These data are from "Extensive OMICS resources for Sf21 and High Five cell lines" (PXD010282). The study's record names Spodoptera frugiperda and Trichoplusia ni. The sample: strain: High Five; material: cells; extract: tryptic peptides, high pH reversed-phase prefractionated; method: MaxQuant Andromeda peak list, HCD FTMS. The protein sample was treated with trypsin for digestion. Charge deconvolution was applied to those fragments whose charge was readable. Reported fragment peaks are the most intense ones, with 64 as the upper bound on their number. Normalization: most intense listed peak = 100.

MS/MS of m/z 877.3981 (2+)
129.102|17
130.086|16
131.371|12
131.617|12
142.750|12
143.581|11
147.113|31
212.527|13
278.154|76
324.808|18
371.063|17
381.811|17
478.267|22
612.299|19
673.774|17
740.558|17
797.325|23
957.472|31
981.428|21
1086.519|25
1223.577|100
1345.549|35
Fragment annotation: y1-H2O (129.102); y1-NH3 (130.086); y1 (147.113); y2 (278.154); y4 (478.267); y10(2+) (612.299); b12-NH3(2+) (673.774); b7 (797.325); y8 (957.472); y9 (1086.519); y10 (1223.577); b12-H2O (1345.549)
Ranking:
1. EAC(+57.02)GIHETTYNSIMK, 90%
Monoisotopic mass: 1752.7811 Da; Mass error: +0.3 ppm; Cleavages seen: 6 of 14; Stretches of unproven order: E1-I5, T8-N11, S12-I13